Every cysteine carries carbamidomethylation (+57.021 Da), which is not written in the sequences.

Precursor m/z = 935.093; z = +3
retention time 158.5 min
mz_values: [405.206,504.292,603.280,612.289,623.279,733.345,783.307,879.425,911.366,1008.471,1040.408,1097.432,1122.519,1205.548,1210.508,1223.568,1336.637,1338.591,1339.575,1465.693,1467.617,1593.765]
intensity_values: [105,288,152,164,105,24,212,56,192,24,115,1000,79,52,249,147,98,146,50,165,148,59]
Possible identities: {"ARIYPYDENTLEQLGEQCSMTER": "high"}
Modifications: only the fixed ones
Calculated mass: 2802.2589 Da
Share of listed intensity explained: 99%
Protein's organism: Pseudomonas putida
Precursor neutral mass: 2802.257 Da
Residues the ladder does not order: A1-Y4, P5-D7, S19-M20, T21-R23
Labelled peaks: y3+ at 405.206, y5+ at 623.279, y6+ at 783.307, y7+ at 911.366, y8+ at 1040.408, y9+ at 1097.432, y10+ at 1210.508, y11+ at 1338.591, y12+ at 1467.617, b4+ at 504.292, b7+ at 879.425, b8+ at 1008.471, b9+ at 1122.519, b10+ at 1223.568, b10++ at 612.289, b11+ at 1336.637, b12+ at 1465.693, b12++ at 733.345, b13+ at 1593.765, b10-H2O+ at 1205.548, b10-H2O++ at 603.280

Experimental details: Species: Pseudomonas putida KT2440. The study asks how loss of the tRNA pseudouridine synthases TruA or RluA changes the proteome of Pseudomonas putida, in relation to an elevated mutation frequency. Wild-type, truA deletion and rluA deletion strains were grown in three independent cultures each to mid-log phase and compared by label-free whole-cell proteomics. Digestion: trypsin. Instrument of acquisition: LTQ Orbitrap XL.